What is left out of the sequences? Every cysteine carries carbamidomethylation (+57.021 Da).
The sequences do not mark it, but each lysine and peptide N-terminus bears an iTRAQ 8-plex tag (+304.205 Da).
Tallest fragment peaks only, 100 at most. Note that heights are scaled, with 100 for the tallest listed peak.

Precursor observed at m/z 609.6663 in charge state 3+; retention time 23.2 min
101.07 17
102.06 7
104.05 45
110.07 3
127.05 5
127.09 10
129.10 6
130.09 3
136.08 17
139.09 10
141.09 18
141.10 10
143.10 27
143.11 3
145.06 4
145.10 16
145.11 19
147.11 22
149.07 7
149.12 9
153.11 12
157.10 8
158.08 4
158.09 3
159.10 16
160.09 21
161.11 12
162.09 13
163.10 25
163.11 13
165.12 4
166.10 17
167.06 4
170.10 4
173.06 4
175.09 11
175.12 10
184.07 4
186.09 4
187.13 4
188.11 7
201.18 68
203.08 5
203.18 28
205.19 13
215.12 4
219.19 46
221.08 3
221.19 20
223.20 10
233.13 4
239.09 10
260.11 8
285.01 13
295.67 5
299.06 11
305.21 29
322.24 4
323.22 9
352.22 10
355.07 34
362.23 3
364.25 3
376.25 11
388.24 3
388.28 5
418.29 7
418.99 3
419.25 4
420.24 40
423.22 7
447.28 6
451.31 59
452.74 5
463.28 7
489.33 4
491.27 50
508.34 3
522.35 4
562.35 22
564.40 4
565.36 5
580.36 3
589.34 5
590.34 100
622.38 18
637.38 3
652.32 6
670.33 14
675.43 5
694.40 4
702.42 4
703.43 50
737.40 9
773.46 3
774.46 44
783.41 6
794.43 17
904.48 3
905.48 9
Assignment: DAVLAMQGN(deam)GNK, probability 0.99
Formula: C63[13C]14H131N21[15N]2O25S
Monoisotopic mass: 1825.9818 Da
Precursor mass error: -2.6 ppm
Share of listed intensity explained: 38%
Backbone bonds with an ion: 10 of 11
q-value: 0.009
From protein: Elongation factor EF-G (fus, B0JHL1)
Residues: 666-677
Taxon: Microcystis aeruginosa
Measured neutral mass: 1825.977 Da
Assigned peaks: b3 = 590.34, y1 = 451.31, b4 = 703.43, b2 = 491.27, immonium M = 104.05, b5 = 774.46, b1 = 420.24, intact tag = 305.21, a3 = 562.35, y3 = 622.38, y5 = 794.43, immonium Q = 101.07, y4 = 737.40, a2 = 463.28, y2 = 565.36, a4 = 675.43

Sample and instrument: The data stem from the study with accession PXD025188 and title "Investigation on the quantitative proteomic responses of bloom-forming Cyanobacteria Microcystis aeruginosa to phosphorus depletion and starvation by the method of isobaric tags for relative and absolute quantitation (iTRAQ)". The analysed material came from Microcystis aeruginosa. Experimental condition: strain: FACHB-905; material: cells; medium: BG-11 with varied phosphorus; time: 7 days; mixed conditions: phosphorus 5.4 mg/L (2 replicates), 0.054 mg/L (3 replicates), 0 mg/L (3 replicates); fraction: SCX fraction 7. Digestion was done with trypsin. The instrument in this experiment was Q Exactive HF; ions were fragmented by HCD.